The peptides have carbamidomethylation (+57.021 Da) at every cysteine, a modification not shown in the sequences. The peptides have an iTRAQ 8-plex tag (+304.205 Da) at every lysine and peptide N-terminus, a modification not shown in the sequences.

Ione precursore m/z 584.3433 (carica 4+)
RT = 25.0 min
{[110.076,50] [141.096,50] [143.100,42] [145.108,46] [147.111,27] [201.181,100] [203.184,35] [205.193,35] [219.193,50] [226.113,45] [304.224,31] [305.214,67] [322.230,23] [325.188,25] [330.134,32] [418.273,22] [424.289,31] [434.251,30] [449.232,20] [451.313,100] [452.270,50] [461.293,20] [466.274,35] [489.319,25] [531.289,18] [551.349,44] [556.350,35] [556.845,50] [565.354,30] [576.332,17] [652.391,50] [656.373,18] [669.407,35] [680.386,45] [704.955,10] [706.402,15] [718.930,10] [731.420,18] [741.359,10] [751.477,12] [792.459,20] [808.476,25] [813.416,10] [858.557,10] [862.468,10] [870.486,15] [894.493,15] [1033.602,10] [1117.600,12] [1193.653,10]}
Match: FVEKPQVFVSNK [0.99]
Modifications: only the fixed ones
Elemental formula: C88[13C]21H176N25[15N]3O27
Precursor error: -18.6 ppm
Explained intensity: 30%
Backbone bonds with an ion: 10 of 11
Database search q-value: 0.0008
Protein match: Mannose-1-phosphate guanylyltransferase catalytic subunit beta (Gmppb, A6I329)
Protein's organism: Rattus norvegicus
Residues whose order the peaks leave open: P5-Q6
Peaks accounted for:
424.289 → a1
451.313 → y1
452.270 → b1
551.349 → b2
556.845 → b4++
565.354 → y2
652.391 → y3
669.407 → b6++
680.386 → b3
718.930 → b7++
792.459 → b8++

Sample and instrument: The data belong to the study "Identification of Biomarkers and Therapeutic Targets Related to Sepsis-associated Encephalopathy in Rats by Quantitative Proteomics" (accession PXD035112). Sample: Rattus norvegicus. The study looks for brain proteins altered in sepsis-associated encephalopathy in a rat model. Rats got cecal ligation and puncture (CLP) or sham surgery, whole brains were taken 24 h later, and pooled brain lysates from both groups were compared by isobaric-labelled quantitative proteomics. Sample conditions: strain: Sprague-Dawley; material: whole brain tissue; time: 24 h after surgery; mixed groups: cecal ligation and puncture sepsis and sham surgery. Cleaved with trypsin. Source instrument: TripleTOF 5600.